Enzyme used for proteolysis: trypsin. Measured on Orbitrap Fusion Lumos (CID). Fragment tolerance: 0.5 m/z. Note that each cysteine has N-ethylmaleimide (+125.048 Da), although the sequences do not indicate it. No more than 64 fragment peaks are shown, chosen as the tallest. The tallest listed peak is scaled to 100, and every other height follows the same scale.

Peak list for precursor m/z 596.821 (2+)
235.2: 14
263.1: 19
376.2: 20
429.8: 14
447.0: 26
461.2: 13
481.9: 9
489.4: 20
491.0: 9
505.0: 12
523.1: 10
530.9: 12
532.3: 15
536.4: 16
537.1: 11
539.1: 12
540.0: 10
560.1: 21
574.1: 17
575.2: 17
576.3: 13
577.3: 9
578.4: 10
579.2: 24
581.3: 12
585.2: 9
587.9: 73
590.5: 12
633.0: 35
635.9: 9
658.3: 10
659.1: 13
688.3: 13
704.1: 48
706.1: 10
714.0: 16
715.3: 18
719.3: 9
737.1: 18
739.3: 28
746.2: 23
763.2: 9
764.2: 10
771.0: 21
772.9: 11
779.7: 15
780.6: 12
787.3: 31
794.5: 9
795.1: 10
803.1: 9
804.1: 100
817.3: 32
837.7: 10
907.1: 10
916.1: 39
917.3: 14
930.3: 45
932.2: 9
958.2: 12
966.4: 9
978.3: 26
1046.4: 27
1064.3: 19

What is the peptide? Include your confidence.
VYLLAWGENK
Estimated confidence: 99%

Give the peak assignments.
263.1 (b2) | 376.2 (b3) | 447.0 (y4) | 461.2 (a4) | 560.1 (b5) | 587.9 (parent-H2O++) | 633.0 (y5) | 704.1 (y6) | 746.2 (b6) | 817.3 (y7) | 930.3 (y8) | 932.2 (b8) | 1046.4 (b9)

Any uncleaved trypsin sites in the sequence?
No missed sites.

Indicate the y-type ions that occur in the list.
y4, y5, y6, y7 and y8.

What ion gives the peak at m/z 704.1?
The ion at m/z 704.1 is y6, corresponding to the last 6 residues (AWGENK), charge 1+.